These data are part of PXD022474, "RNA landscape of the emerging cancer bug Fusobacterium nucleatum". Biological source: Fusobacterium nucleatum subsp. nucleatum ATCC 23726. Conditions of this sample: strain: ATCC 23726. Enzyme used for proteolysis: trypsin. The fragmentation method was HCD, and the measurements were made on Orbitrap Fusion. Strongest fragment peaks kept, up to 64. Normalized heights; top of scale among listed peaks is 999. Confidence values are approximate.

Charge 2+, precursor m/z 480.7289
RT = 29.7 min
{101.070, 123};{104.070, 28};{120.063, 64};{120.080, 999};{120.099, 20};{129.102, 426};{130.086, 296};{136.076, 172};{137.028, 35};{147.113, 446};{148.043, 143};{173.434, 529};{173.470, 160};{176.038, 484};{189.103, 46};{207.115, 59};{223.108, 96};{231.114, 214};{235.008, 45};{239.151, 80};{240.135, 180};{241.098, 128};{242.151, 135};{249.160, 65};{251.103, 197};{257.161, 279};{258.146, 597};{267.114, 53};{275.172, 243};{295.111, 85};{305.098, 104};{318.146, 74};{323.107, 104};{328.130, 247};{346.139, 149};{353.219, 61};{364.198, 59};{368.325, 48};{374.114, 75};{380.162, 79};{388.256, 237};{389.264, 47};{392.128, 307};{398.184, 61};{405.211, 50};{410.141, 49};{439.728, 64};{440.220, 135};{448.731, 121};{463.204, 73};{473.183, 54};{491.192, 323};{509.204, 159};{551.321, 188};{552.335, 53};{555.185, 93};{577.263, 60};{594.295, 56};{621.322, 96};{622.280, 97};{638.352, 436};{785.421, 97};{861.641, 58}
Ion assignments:
ion	m/z
y1 +K	147.113
y2 +Q	275.172
y3 +L	388.256
y4 +Y	551.321
y5 +S	638.352
y6 +F	785.421
b1 +(fo)-M(ox)	176.038
b2 +F	323.107
b3 +S	410.141
y1-H2O	129.102
y1-NH3	130.086
y2-H2O	257.161
y2-NH3	258.146
y5-NH3	621.322
b2-H2O	305.098
b3-CH4SO	346.139
b3-H2O	392.128
b4-CH4SO	509.204
a1	148.043
a2	295.111
precursor-CH4SO^2+	448.731
int SY-CO	223.108
int LQ	242.151
int SY	251.103
imm. Q	101.070
imm. F	120.080
imm. Y	136.076
Peptide: (fo)-M(ox)FSYLQK
Assignment confidence: 90%
Close rivals: n/a
Modifications: formylation on the N-terminus and oxidation on M1 | Formula: C44H65N9O13S | Calculated mass: 959.4423 Da | Bonds covered: 6 of 6 | Protein match: PTS system, N-acetylglucosamine-specific IIBC component (nagE, D5REM5) | Residues: 1-7 | Species: Fusobacterium nucleatum | Observed mass: 959.443 Da | Stretches of unproven order: none